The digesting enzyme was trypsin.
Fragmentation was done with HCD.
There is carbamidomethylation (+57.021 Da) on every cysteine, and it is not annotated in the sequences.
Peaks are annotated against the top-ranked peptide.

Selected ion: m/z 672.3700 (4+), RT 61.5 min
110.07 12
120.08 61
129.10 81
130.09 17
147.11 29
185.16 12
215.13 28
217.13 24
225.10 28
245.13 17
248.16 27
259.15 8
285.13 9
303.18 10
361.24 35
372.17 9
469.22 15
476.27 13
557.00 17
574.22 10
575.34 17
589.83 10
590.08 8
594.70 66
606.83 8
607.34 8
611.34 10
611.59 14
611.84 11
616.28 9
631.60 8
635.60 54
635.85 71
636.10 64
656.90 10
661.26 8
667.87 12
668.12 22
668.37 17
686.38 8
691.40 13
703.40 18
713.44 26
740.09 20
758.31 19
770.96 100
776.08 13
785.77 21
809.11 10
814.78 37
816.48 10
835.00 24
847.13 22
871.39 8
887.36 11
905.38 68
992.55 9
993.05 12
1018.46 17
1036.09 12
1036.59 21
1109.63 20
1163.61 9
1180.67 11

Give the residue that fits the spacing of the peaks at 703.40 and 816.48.
The gap comes to 113.08. The residue that fits is leucine or isoleucine (L/I), residue mass 113.08.

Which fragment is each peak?
770.96 -> y13++; 129.10 -> y1-H2O+; 635.85 -> y22++++ iso1; 905.38 -> b8+; 594.70 -> y15+++; 636.10 -> y22++++ iso2; 120.08 -> imm(F); 635.60 -> y22++++; 814.78 -> y21+++; 361.24 -> y3+; 147.11 -> y1+; 225.10 -> int. SH; 248.16 -> y2+; 713.44 -> y12++; 217.13 -> a2+; 835.00 -> y14++; 847.13 -> y22+++; 668.12 -> parent-NH3++++; 1036.59 -> y18++ iso1; 785.77 -> y20+++; 1109.63 -> y19++; 740.09 -> y19+++; 703.40 -> y6+; 130.09 -> y1-NH3+; 557.00 -> y14+++; 1018.46 -> b9+; 245.13 -> b2+; 668.37 -> parent-NH3++++ iso1; 575.34 -> y5+; 469.22 -> b4+; 611.59 -> y21++++ iso1; 476.27 -> y4+; 776.08 -> b20+++; 110.07 -> imm(H); 1036.09 -> y18++; 667.87 -> parent-H2O++++; 611.84 -> y21++++ iso2; 887.36 -> b8-H2O+; 611.34 -> y21++++; 656.90 -> y11++; 816.48 -> y7+; 372.17 -> int. SHF; 285.13 -> int. HF; 616.28 -> b5+; 1163.61 -> b20++; 686.38 -> y6-NH3+

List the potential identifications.
1. FPSHFSSDLKDLLRNLLQVDLTK (high)